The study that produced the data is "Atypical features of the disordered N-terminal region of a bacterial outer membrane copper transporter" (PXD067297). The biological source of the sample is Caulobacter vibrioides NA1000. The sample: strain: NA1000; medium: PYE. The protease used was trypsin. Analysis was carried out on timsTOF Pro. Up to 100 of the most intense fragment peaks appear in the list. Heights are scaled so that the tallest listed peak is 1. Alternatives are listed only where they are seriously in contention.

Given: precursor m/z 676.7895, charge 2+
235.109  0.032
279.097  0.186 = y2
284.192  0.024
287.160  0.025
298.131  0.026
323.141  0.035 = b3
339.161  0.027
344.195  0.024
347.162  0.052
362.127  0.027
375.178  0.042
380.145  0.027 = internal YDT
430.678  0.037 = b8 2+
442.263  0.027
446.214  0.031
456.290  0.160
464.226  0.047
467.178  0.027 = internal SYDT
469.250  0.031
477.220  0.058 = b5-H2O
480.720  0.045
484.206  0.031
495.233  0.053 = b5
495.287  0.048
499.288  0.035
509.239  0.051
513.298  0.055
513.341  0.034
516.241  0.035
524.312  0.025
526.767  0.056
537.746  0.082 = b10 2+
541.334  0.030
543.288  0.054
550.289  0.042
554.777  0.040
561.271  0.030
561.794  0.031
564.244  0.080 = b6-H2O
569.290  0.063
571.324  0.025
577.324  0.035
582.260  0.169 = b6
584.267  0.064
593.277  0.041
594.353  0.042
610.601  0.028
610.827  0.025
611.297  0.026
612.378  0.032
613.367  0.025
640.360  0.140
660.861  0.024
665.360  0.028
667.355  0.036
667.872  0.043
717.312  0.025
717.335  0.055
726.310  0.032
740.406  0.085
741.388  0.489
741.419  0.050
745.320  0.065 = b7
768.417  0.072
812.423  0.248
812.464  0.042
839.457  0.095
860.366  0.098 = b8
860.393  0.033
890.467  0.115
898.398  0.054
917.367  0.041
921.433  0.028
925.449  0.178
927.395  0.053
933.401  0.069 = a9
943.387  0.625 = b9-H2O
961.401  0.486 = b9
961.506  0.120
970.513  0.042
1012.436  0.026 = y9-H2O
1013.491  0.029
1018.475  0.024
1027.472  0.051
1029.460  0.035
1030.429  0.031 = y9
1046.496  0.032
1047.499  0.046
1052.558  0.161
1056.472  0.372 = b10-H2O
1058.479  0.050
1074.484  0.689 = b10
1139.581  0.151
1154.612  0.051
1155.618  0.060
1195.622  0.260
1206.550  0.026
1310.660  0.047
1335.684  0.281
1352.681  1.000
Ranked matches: {"HGQTASYDTLME": 0.99}
Mods: none
Molecular formula: C56H85N15O22S
Bonds covered: 7 of 11
Protein: 3-hydroxybutyryl-CoA dehydratase (CCNA_02658, A0A0H3CCN9)
Location: 221-232
Protein's organism: Caulobacter vibrioides
Neutral mass: 1351.564 Da
Cleavage: one end was not made by the enzyme